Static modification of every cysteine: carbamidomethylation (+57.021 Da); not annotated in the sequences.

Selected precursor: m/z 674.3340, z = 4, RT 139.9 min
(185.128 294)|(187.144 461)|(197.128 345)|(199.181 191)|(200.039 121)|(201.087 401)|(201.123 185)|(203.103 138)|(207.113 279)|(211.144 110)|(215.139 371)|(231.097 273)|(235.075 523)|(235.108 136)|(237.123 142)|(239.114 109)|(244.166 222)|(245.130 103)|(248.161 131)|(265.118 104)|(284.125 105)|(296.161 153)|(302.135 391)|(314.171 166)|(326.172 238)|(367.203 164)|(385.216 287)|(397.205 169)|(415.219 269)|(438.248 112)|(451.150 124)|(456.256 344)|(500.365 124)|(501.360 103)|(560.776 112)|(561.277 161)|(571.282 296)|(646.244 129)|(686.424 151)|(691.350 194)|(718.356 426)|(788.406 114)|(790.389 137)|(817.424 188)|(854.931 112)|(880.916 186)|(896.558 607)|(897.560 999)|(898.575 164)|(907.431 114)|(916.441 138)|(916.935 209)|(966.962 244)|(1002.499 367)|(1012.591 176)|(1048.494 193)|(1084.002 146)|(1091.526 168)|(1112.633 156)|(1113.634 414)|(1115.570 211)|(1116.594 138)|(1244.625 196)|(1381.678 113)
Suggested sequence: LTEALAYTASEYHEIGQVFDAHTK, probability 99%
Modified residues: none | Theoretical neutral mass: 2693.2973 Da | Mass error: +3.6 ppm | Intensity explained: 61% | Bonds covered: 17 of 23 | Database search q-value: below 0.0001 | Protein: Sorting nexin lst-4 (lst-4, Q8I4E2) | Residues: 438-461 | Observed mass: 2693.307 Da
Labelled peaks:
185.13 → int. AL
187.14 → a2
197.13 → b2-H2O
201.09 → int. EA
203.10 → int. TE-CO
207.11 → int. AY-CO
215.14 → b2
231.10 → int. TE
235.11 → int. AY
237.12 → int. YT-CO
239.11 → int. HT
248.16 → y2
265.12 → int. YT
284.13 → int. TEA-H2O
296.16 → int. EAL-H2O
302.14 → int. TEA
314.17 → int. EAL
326.17 → b3-H2O
367.20 → y3-H2O
385.22 → y3
397.21 → b4-H2O
415.22 → b4
438.25 → y4-H2O
456.26 → y4
571.28 → y5
691.35 → y12^2
718.36 → y6
817.42 → y7
880.92 → y15^2
907.43 → y16-H2O^2
916.44 → y16^2
916.94 → y16^2+i
966.96 → y17^2
1002.50 → y9
1048.49 → y18^2
1084.00 → y19^2
1115.57 → y10
1244.63 → y11
1381.68 → y12

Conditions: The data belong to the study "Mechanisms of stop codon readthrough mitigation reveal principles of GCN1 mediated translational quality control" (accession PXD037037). The study's record names Caenorhabditis elegans and Homo sapiens. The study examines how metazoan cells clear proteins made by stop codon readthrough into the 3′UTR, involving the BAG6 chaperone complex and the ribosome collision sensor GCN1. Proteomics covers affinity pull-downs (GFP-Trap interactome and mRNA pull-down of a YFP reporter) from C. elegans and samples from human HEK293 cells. The protein sample was treated with trypsin for digestion. The peptide ions were fragmented by HCD; the mass spectrometer was Q Exactive HF.